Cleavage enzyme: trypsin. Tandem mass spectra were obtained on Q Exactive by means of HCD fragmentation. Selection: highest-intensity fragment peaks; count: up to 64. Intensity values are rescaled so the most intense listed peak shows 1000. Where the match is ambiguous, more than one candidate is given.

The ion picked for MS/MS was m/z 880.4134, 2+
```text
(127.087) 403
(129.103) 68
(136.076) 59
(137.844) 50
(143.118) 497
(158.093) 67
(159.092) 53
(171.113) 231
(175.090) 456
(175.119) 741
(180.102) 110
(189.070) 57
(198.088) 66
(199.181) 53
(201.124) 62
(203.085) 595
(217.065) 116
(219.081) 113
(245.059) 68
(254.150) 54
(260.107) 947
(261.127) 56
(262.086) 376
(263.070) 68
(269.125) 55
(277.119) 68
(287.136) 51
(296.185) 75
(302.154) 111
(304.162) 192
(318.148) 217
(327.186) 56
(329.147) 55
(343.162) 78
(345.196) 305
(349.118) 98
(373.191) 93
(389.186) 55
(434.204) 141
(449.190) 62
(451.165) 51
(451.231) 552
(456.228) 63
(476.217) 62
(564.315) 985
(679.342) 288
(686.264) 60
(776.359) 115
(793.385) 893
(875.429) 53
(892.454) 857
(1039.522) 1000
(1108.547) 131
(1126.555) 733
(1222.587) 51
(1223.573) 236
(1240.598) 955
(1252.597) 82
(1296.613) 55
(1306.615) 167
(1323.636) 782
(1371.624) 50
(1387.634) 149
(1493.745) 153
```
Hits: not identified